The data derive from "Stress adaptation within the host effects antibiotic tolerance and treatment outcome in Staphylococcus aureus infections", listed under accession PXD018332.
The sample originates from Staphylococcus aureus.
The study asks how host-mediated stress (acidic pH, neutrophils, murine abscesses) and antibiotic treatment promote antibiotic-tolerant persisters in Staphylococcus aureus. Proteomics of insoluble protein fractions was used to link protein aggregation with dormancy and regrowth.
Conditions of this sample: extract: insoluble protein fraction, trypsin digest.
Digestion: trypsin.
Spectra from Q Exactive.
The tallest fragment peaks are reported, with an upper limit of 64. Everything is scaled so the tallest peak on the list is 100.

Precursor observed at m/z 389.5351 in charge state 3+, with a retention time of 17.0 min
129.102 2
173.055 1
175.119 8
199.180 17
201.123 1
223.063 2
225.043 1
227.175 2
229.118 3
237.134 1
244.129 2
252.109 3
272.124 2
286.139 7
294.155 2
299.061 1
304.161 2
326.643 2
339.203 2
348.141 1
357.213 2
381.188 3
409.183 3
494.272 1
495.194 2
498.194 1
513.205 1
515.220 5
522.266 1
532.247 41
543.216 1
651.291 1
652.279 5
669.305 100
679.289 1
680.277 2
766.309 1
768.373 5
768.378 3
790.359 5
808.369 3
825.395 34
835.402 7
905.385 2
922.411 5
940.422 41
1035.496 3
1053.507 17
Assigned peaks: y1 +R 175.12; y2 +E 304.16; y4 +NN 532.25; y5 +H 669.31; y6 +V 768.37; y7 +G 825.40; y8 +D 940.42; y9 +I 1053.51; b2 +II 227.18; y4-NH3 515.22; y5-H2O 651.29; y5-NH3 652.28; y5-NH3²⁺ 326.64; y7-NH3 808.37; y8-H2O 922.41; y9-H2O 1035.50; a2 199.18; int(DG) 173.06; int(ID-CO) 201.12; int(ID) 229.12; int(VH) 237.13; int(HN) 252.11; int(DGV) 272.12; int(IDG) 286.14; int(GVH) 294.16; int(DGVH) 409.18; int(HNNE) 495.19
Assignment: IIDGVHNNER
Match probability: 0.99
Mods: none; Formula: C48H79N17O17; Monoisotopic mass: 1165.5840 Da; Intensity explained: 88%; Protein match: Probable endonuclease 4 (nfo, P63537); Taxon: Staphylococcus aureus; Measured neutral mass: 1165.583 Da; Order not fixed by the main ion series: none